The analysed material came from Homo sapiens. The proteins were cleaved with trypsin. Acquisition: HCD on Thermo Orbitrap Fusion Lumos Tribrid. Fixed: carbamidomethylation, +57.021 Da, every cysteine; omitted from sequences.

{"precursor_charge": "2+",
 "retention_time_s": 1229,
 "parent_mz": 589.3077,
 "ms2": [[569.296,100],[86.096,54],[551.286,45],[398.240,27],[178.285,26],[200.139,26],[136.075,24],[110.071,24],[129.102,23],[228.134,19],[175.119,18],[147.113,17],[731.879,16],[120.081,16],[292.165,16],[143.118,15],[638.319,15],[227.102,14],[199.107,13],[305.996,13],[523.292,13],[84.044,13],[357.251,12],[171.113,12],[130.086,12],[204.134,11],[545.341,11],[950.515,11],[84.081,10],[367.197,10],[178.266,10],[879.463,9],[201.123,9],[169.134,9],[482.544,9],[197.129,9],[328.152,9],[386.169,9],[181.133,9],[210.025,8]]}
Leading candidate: TPEVLAEAYGK 0.90
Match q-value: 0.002; Precursor neutral mass: 1176.601 Da; Cleavage: one end was not made by the enzyme
Ion assignments: y1 147.113, y2 204.134, y3 367.197, y6 638.319, b2 199.107, b3 328.152, y1-H2O 129.102, y1-NH3 130.086, a2 171.113, immonium E-H2O 84.044, immonium K-NH3 84.081, immonium L/I 86.096, immonium Y 136.075